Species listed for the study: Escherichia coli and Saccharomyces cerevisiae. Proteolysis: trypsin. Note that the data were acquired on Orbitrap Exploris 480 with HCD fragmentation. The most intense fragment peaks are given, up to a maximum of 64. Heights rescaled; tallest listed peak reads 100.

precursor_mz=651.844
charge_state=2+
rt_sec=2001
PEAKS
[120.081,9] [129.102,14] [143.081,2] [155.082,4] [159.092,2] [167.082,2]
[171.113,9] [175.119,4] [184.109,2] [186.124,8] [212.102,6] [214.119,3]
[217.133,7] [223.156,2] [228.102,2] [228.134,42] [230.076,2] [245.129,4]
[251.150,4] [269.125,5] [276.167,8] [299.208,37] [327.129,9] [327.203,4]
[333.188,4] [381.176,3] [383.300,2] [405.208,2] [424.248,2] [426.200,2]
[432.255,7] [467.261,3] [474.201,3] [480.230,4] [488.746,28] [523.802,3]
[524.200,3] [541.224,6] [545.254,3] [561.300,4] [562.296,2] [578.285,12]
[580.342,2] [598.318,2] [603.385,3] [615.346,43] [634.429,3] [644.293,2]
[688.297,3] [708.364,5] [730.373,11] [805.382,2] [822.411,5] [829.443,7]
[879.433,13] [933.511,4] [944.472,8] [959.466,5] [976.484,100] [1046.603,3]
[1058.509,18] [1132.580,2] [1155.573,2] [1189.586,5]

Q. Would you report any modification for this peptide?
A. No modification to report.

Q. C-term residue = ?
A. R (arginine).

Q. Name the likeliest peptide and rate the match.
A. {"IGGVPGNFEVSAR": "99%"}

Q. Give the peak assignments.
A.
y(1)+: 175.119
y(3)+: 333.188
y(4)+: 432.255
y(5)+: 561.300
y(6)+: 708.364
y(7)+: 822.411
y(8)+: 879.433
y(9)+: 976.484
y(9)++: 488.746
y(11)+: 1132.580
y(12)+: 1189.586
b(2)+: 171.113
b(3)+: 228.134
b(4)+: 327.203
y(7)-NH3+: 805.382
y(9)-NH3+: 959.466
y(9)-NH3++: 480.230
a(4)+: 299.208
PG internal: 155.082
GGV internal: 214.119
PGN internal: 269.125
immonium F: 120.081

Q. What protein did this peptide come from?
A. UDP-N-acetylmuramate--L-alanyl-gamma-D-glutamyl-meso-2,6-diaminoheptandioate ligase (mpl, A0A0H3JRS6, Escherichia coli), residues 136 to 148 (other genes whose proteins hold it: 1).